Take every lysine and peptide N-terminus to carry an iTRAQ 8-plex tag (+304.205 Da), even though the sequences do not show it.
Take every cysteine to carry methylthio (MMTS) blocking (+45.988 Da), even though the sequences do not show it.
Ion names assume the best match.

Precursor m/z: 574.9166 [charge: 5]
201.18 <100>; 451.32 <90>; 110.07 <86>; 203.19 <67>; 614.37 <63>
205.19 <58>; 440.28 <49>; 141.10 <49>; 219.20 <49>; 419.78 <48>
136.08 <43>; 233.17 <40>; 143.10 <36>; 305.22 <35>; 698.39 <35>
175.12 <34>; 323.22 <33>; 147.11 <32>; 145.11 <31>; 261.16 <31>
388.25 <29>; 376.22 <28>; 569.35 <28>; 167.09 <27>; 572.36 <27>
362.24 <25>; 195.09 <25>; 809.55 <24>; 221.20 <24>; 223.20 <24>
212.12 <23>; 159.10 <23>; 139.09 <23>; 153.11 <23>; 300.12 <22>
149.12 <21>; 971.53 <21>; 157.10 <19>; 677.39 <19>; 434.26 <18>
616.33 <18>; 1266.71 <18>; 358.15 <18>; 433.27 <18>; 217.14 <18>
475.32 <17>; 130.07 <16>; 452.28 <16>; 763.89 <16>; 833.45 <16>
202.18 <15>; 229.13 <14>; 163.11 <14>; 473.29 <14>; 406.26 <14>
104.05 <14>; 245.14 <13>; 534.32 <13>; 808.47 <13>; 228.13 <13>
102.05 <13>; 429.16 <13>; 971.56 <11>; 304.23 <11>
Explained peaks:
  451.32 y1
  614.37 y2
  376.22 y3^2
  808.47 y4
  971.53 y5
  616.33 y7^2
  406.26 b1
  419.78 b2^2
  569.35 b5^2
  1266.71 b6
  698.39 b7^2
  763.89 b8^2
  358.15 int(YGH)
  429.16 int(PSDE)
  102.05 Imm-E
  104.05 Imm-M
  110.07 Imm-H
  136.08 Imm-Y
Putative IDs:
#1 TKPSDEEMLFIYGHYK, probability 0.99
Chemical formula: C111[13C]21H204N29[15N]3O36S; Monoisotopic mass: 2869.5452 Da; Error: +0.5 ppm; Matched intensity: 31%; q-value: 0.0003; Source protein: Acyl-CoA-binding protein (DBI, P07108); Protein positions: 18-33

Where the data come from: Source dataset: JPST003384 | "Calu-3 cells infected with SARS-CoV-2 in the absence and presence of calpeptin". The sample was sourced from Homo sapiens. Sample conditions: strain: Calu-3; material: cells. The protease used was trypsin. Acquired on TripleTOF 5600.